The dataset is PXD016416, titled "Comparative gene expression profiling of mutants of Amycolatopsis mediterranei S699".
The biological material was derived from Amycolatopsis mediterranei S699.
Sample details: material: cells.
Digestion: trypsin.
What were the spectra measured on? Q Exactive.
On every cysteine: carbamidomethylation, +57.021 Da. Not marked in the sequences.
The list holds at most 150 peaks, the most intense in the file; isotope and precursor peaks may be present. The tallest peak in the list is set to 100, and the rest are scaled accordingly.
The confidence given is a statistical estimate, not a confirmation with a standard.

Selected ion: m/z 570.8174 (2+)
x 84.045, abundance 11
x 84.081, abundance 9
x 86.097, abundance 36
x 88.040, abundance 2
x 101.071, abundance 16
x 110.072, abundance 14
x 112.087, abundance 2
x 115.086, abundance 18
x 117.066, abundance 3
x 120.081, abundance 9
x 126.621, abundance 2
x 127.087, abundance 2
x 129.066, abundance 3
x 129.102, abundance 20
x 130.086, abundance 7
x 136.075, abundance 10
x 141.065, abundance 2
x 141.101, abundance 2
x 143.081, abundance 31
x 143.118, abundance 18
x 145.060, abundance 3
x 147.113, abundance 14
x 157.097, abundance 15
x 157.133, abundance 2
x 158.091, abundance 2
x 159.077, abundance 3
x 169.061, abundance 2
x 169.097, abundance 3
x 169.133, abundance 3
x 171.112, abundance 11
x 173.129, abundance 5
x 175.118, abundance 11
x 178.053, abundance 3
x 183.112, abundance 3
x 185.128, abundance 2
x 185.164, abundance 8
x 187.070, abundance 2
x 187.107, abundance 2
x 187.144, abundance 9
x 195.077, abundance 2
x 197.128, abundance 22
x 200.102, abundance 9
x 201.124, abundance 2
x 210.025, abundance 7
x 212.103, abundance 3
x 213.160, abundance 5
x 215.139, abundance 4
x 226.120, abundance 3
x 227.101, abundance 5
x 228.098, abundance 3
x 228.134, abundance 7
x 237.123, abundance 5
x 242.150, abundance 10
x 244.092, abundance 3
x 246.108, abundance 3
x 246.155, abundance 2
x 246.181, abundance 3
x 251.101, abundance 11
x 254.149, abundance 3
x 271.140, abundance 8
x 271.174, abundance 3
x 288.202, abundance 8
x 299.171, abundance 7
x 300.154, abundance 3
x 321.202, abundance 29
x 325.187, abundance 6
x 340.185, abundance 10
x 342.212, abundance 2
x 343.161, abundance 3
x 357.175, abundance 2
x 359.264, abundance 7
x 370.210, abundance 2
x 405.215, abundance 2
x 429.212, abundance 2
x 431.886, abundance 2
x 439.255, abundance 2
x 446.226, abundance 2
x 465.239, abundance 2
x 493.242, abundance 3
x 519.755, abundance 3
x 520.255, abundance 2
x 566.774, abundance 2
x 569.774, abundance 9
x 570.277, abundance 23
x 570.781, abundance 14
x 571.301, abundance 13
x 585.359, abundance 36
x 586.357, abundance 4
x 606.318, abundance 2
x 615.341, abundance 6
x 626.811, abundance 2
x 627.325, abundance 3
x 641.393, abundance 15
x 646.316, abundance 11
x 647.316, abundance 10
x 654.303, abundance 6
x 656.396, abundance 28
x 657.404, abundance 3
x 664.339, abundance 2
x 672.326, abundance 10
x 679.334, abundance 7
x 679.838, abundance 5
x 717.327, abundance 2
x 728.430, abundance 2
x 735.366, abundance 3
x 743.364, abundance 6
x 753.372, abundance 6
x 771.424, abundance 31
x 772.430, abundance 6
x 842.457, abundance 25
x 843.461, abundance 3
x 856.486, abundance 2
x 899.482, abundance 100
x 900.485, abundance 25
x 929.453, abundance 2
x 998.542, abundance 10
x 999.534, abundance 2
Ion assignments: 84.045 (E-H2O immonium), 84.081 (K-NH3 immonium), 86.097 (L/I immonium), 88.040 (D immonium), 101.071 (internal-GA-CO), 115.086 (a2), 129.066 (internal-GA), 129.102 (y1-H2O), 130.086 (y1-NH3), 141.101 (internal-AP-CO), 143.081 (b2), 143.118 (internal-AV-CO), 147.113 (y1), 157.097 (internal-VG), 159.077 (internal-AD-CO), 169.097 (internal-AP), 171.112 (internal-AV), 185.164 (internal-LV-CO), 187.070 (internal-AD), 213.160 (internal-LV), 227.101 (internal-PE), 228.134 (internal-AVG), 242.150 (b3), 244.092 (internal-GAD), 246.181 (y2), 271.174 (a4), 299.171 (b4), 340.185 (internal-PEL), 342.212 (a5), 343.161 (internal-VGAD), 359.264 (y3), 370.210 (b5), 439.255 (internal-PELV), 585.359 (y5), 586.357 (y5 13C), 656.396 (y6), 657.404 (y6 13C), 771.424 (y7), 772.430 (y7 13C), 842.457 (y8), 843.461 (y8 13C), 899.482 (y9), 900.485 (y9 13C), 998.542 (y10)
Proposed peptide: AAVGADAPELVK
Certainty: 0.99
Elemental formula: C50H85N13O17; Theoretical neutral mass: 1139.6186 Da; Precursor mass error: +1.4 ppm; Matched intensity: 58%; Order not fixed by the main ion series: P8-E9